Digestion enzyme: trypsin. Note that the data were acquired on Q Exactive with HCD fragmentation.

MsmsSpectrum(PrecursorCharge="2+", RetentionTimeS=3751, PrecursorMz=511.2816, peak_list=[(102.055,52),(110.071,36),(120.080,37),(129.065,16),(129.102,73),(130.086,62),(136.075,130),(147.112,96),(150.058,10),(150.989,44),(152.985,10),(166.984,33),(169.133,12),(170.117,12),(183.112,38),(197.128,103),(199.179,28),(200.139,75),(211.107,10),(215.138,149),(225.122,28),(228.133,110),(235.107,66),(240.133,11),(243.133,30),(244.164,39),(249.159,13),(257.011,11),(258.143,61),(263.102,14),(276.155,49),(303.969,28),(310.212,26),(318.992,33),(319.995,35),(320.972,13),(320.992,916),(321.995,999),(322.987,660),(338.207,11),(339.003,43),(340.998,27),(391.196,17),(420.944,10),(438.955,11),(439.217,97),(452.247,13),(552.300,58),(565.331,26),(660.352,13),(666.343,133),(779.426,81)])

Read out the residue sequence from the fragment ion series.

At charge 2+, a precursor m/z of 511.2816 gives a neutral mass of 1020.549 Da.

y ions: C-terminus first, starting mass water plus a proton (19.018):
y1 147.112: +128.094 = K
y2 276.155: +129.043 = E
y3 439.217: +163.062 = Y
y4 552.300: +113.083 = L/I
y5 666.343: +114.043 = N
y6 779.426: +113.083 = L/I
Last y -> MH+ (whole peptide): 242.13 = possibly E + L/I, or K + N

Together the steps give (242.13 Da)LNLYEK, with each open stretch written as its mass. L is written for L/I.

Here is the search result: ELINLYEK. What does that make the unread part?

EL weighs 242.127, for the gap of 242.13.
Total: 1020.549 Da calculated, 1020.549 Da from the precursor.

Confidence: firm, 99%
Peak identities: {"a2": 215.138, "y5": 666.343, "Imm-Y": 136.075, "y3": 439.217, "y1": 147.112, "y6": 779.426, "y1-H2O": 129.102, "y1-NH3": 130.086, "y2-H2O": 258.143, "y4": 552.300, "a1": 102.055, "y2": 276.155, "b2": 243.133, "b2-H2O": 225.122, "b5-H2O": 565.331, "NLY internal": 391.196, "b4-H2O": 452.247, "b3-H2O": 338.207}